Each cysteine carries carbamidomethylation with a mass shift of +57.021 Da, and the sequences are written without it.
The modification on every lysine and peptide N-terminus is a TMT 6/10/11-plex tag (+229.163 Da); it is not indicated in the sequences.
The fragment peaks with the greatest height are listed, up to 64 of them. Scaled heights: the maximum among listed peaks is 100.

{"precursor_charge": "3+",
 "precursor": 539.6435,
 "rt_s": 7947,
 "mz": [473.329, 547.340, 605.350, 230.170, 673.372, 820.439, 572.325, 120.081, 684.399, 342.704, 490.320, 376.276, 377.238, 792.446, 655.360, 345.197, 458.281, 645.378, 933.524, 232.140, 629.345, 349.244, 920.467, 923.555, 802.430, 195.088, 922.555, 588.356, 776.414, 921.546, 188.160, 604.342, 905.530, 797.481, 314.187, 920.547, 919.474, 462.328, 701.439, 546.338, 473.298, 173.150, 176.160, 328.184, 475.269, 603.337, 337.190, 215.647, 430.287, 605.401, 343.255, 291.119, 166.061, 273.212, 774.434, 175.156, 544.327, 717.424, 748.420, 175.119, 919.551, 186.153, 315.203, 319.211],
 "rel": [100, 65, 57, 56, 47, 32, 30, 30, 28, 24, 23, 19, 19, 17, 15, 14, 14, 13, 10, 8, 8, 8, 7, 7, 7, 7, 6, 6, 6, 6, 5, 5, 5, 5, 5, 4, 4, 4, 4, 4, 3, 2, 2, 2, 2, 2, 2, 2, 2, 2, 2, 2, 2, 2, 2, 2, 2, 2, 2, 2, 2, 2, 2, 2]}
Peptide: DINTFIHGNK
Estimated confidence: high
Other contenders: -
Modifications: only the fixed ones
Molecular formula: C67[13C]8H119N17[15N]2O20
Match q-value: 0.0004
Protein: Angiogenin (ANG, P03950)
Protein's organism: Homo sapiens
Observed mass: 1615.909 Da
Order taken from the database: none
Identified fragments:
120.081,F immonium
195.088,HG internal
230.170,tag ion
342.704,y4++
345.197,b1
376.276,y1
430.287,a2
458.281,b2
490.320,y2
544.327,a3
547.340,y3
572.325,b3
645.378,a4
655.360,b4-H2O
673.372,b4
684.399,y4
792.446,a5
797.481,y5
802.430,b5-H2O
820.439,b5
905.530,a6
933.524,b6

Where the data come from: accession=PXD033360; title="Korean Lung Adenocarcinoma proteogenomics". Species sampled: Homo sapiens. Conditions of this sample: material: lung tissue; clinical group: never-smoker lung adenocarcinoma without EGFR or ALK alteration; extract: tryptic peptides, high-pH reversed-phase fraction, global proteome; fraction: 13. The digestion used trypsin. Spectra from Q Exactive, fragmentation method HCD.